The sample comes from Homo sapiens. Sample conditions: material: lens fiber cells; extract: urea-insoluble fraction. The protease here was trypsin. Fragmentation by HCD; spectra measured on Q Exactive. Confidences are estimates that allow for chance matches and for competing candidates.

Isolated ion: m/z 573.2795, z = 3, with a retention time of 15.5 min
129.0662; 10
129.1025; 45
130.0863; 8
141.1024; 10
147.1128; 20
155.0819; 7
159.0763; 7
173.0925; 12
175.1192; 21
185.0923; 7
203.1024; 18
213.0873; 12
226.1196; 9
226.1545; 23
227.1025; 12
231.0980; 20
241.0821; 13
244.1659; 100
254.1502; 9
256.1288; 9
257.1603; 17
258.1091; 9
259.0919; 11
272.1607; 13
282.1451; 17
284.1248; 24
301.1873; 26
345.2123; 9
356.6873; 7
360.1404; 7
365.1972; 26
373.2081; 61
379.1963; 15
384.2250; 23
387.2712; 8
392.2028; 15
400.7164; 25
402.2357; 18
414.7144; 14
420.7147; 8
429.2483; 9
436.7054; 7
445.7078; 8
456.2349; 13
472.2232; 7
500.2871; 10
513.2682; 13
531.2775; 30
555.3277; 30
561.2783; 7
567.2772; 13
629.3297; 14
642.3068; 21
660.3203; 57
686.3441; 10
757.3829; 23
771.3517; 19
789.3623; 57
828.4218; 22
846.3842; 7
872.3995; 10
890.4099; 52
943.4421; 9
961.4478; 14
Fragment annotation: 147.11 (y1) | 244.17 (y2) | 345.21 (y3) | 402.24 (y4) | 531.28 (y5) | 660.32 (y6) | 789.36 (y7) | 890.41 (y8) | 445.71 (y8(2+)) | 961.45 (y9) | 429.25 (b3) | 500.29 (b4) | 629.33 (b5) | 686.34 (b6) | 757.38 (b7) | 379.20 (b7(2+)) | 828.42 (b8) | 414.71 (b8(2+)) | 129.10 (y1-H2O) | 130.09 (y1-NH3) | 226.15 (y2-H2O) | 384.23 (y4-H2O) | 513.27 (y5-H2O) | 642.31 (y6-H2O) | 771.35 (y7-H2O) | 872.40 (y8-H2O) | 436.71 (y8-H2O(2+)) | 943.44 (y9-H2O) | 472.22 (y9-H2O(2+)) | 284.12 (b2-NH3) | 456.23 (b9-H2O(2+)) | 567.28 (parent-H2O(3+)) | 129.07 (GA internal) | 155.08 (AT-H2O internal) | 159.08 (GT internal) | 173.09 (AT internal) | 203.10 (TE-CO internal) | 213.09 (TE-H2O internal) | 231.10 (TE internal) | 241.08 (EE-H2O internal) | 256.13 (GTP internal) | 258.11 (AEG internal) | 259.09 (EE internal) | 360.14 (TEE internal)
Proposed peptides:
  (+57.02)-DKKAEGAATEEEGTPK | 0.65
  DKK(+57.02)AEGAATEEEGTPK | 0.05
  anything else | 0.30